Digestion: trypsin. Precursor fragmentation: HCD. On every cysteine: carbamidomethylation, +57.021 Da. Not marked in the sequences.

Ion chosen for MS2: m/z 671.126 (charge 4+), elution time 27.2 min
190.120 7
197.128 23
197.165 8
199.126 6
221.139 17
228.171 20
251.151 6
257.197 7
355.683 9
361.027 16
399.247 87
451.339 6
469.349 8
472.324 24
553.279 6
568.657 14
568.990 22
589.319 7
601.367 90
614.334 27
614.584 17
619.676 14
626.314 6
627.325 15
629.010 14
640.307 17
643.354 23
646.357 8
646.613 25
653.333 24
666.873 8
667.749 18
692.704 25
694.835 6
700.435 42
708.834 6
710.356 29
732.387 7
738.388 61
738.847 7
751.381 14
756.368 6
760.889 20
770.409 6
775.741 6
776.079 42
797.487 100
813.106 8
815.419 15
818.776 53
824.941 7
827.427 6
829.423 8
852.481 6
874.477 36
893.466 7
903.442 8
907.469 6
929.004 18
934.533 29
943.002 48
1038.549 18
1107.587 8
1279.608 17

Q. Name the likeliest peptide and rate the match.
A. VKKIHENEKRLEAGDHPVELLAR
Probability correct: 99%

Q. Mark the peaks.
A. 197.128: int(PV) | 228.171: b2 | 251.151: int(IH) | 257.197: int(KK) | 399.247: y7++ | 451.339: b4-H2O | 469.349: b4 | 472.324: y4 | 568.657: y15+++ | 568.990: y15+++ isotope | 589.319: y11++ | 601.367: y5 | 614.334: y21++++ | 614.584: y21++++ isotope | 629.010: b16+++ | 646.357: y22++++ | 646.613: y22++++ isotope | 666.873: parent-NH3++++ | 692.704: y18+++ | 700.435: y6 | 738.388: y19+++ | 776.079: y20+++ | 797.487: y7 | 818.776: y21+++ | 852.481: y15++ | 874.477: b15++ | 943.002: b16++ | 1038.549: y18++